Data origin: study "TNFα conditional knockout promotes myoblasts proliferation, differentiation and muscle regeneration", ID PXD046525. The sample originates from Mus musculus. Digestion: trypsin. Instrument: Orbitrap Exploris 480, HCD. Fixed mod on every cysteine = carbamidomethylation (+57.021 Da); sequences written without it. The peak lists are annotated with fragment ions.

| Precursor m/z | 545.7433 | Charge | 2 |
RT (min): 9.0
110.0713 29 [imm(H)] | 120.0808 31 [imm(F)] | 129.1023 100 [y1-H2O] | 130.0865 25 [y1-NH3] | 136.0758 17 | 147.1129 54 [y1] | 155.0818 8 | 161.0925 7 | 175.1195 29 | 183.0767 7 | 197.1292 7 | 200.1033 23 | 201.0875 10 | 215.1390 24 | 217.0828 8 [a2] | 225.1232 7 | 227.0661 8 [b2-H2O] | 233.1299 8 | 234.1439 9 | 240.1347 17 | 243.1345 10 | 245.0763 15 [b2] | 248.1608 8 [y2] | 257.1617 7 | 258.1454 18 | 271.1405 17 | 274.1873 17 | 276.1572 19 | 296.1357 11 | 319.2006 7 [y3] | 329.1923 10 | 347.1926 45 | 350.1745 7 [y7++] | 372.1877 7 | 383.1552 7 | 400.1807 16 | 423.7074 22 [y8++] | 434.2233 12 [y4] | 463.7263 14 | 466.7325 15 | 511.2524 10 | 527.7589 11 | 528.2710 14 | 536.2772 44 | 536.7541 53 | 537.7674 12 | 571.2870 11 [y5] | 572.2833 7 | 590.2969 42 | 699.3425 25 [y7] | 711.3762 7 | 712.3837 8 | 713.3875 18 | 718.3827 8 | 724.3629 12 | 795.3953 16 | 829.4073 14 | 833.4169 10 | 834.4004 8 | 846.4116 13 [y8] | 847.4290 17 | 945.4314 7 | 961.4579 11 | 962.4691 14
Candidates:
* EDFGAHDATK: firm
PTMs: none
Chemical formula: C46H67N13O18
Monoisotopic mass: 1089.4727 Da
Share of listed intensity explained: 34%
Source protein: GPI ethanolamine phosphate transferase 1 (Pign, Q9R1S3)
Location: 164-173
Order taken from the database: E1-D2, G4-A5